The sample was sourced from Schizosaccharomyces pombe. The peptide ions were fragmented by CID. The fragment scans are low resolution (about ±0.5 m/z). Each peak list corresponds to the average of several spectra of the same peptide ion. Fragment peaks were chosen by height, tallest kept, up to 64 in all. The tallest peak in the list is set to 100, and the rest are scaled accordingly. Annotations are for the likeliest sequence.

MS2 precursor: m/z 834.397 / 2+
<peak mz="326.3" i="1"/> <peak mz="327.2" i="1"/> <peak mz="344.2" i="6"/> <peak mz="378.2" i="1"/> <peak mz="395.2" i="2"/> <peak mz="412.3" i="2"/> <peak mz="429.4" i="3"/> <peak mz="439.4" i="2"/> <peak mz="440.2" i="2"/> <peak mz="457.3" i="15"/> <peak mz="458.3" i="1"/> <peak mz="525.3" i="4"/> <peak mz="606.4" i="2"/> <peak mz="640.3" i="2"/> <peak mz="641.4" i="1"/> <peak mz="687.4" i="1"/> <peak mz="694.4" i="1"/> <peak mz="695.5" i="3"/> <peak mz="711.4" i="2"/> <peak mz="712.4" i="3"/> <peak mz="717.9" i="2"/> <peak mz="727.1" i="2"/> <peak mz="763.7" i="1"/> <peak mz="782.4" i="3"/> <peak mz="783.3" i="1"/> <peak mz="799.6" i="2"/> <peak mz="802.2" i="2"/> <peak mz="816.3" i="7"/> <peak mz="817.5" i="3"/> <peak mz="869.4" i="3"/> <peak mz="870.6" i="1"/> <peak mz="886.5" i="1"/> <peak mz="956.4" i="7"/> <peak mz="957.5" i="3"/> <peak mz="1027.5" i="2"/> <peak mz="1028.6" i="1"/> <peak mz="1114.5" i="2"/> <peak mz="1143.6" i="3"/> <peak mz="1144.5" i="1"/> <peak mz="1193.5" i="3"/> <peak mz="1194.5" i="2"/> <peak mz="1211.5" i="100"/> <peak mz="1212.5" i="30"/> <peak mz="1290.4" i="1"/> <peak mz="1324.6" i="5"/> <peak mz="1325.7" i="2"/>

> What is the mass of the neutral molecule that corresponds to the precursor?
It comes to 1666.779 Da, via (m/z − 1.00728) × 2.

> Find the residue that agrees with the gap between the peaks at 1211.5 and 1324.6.
Spacing 113.1 -> leucine or isoleucine (L/I), residue mass 113.1.

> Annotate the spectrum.
378.2 y4; 525.3 y5 +F; 640.3 y6 +D; 711.4 y7 +A; 956.4 y10 +SSA; 1211.5 y13 +PSA; 606.4 y13^2+; 1324.6 y14 +I; 727.1 y15^2+ +Q; 344.2 b3 +TNQ; 457.3 b4 +I; 712.4 b7 +PSA; 799.6 b8 +S; 886.5 b9 +S; 957.5 b10 +A; 1143.6 b12 +AD; 1193.5 y13-H2O; 327.2 b3-NH3; 439.4 b4-H2O; 440.2 b4-NH3; 695.5 b7-NH3; 429.4 a4; 458.3 b4 iso1; 1144.5 b12 iso1; 1212.5 y13 iso1; 1325.7 y14 iso1

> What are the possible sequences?
TNQIPSASSAADFGSSK (prob. 0.99)

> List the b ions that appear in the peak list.
b3, b4, b7, b8, b9, b10 and b12.